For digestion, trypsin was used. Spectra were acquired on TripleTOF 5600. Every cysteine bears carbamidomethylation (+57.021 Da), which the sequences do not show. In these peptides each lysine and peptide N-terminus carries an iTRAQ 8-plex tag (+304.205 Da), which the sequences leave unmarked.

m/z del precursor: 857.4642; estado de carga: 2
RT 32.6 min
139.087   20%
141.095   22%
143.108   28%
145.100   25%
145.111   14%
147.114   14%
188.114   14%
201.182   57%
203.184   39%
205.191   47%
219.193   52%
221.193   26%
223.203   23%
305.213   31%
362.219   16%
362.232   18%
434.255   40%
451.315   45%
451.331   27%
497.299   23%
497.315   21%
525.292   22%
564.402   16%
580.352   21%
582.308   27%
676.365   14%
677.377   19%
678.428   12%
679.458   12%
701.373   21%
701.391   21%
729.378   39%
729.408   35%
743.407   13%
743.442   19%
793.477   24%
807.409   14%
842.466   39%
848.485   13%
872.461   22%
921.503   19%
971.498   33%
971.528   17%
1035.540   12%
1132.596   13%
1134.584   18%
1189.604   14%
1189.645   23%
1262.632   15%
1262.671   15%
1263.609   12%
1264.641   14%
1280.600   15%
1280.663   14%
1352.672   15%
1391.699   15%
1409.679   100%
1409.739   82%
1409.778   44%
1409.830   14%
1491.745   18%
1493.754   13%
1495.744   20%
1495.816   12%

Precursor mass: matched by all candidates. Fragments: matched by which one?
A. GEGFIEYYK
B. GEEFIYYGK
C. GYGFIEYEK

C, i.e. GYGFIEYEK.

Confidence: 0.99
Assigned peaks: 305.213 -> cleaved tag; 362.232 -> b1; 451.315 -> y1; 497.299 -> a2; 525.292 -> b2; 580.352 -> y2; 582.308 -> b3; 701.391 -> a4; 729.378 -> b4; 743.407 -> y3; 842.466 -> b5; 872.461 -> y4; 971.528 -> b6; 1132.596 -> y6; 1134.584 -> b7; 1189.645 -> y7; 1263.609 -> b8; 1352.672 -> y8